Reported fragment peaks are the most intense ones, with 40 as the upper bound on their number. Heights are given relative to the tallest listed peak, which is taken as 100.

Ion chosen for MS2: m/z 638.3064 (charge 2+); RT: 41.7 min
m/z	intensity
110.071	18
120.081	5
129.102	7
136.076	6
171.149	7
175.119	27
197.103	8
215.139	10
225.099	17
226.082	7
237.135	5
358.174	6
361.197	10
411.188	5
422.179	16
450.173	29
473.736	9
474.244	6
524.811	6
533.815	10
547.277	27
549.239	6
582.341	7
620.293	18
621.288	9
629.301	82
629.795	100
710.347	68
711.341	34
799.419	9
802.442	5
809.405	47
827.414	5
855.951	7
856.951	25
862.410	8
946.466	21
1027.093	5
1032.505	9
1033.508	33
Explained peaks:
175.119: y1 +R
361.197: y2 +W
547.277: y3 +W
710.347: y4 +Y
809.405: y5 +V
946.466: y6 +H
473.736: y6(2+)
1033.508: y7 +S
225.099: b2-H2O
226.082: b2-NH3
450.173: b4-NH3
549.239: b5-NH3
629.301: p-H2O(2+)
629.795: p-NH3(2+)
237.135: internal-HV
110.071: H immonium
136.076: Y immonium
Proposed peptide: QNSHVYWWR
ID confidence: 99%
Calculated mass: 1274.5945 Da
Precursor error: +2.9 ppm
Bonds covered: 7 of 8
Protein's organism: Homo sapiens
Observed mass: 1274.598 Da

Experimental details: Species sampled: Homo sapiens. The fragments were produced by HCD.